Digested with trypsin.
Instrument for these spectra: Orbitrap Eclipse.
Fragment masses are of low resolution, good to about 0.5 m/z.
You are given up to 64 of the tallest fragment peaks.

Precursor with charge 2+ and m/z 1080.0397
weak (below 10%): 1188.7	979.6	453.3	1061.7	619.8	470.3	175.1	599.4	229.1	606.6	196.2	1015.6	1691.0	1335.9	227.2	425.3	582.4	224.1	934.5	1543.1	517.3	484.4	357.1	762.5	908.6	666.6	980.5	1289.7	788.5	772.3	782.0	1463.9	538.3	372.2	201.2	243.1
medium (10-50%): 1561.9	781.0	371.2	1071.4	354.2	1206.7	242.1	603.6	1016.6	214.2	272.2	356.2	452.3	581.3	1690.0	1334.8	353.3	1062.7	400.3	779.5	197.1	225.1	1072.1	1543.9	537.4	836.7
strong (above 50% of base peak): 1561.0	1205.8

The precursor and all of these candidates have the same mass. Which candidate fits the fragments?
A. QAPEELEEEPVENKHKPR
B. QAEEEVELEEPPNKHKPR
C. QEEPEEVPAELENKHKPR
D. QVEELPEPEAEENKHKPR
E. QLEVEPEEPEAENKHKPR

QLEVEPEEPEAENKHKPR, listed as E.

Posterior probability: 99%
Explained peaks: 175.1 (y1) | 214.2 (a2) | 224.1 (b2-H2O) | 225.1 (b2-NH3) | 242.1 (b2) | 272.2 (y2) | 353.3 (b3-H2O) | 354.2 (b3-NH3) | 371.2 (b3) | 372.2 (b3+i) | 400.3 (y3) | 452.3 (b4-H2O) | 470.3 (b4) | 537.4 (y4) | 581.3 (b5-H2O) | 599.4 (b5) | 603.6 (y10²⁺) | 762.5 (y6-NH3) | 779.5 (y6) | 781.0 (y13²⁺) | 836.7 (y14-H2O²⁺) | 908.6 (y7) | 979.6 (y8) | 980.5 (y8+i) | 1071.4 (precursor-H2O²⁺) | 1188.7 (y10-NH3) | 1205.8 (y10) | 1206.7 (y10+i) | 1334.8 (y11) | 1335.9 (y11+i) | 1463.9 (y12) | 1543.9 (y13-NH3) | 1561.0 (y13) | 1561.9 (y13+i) | 1690.0 (y14) | 1691.0 (y14+i)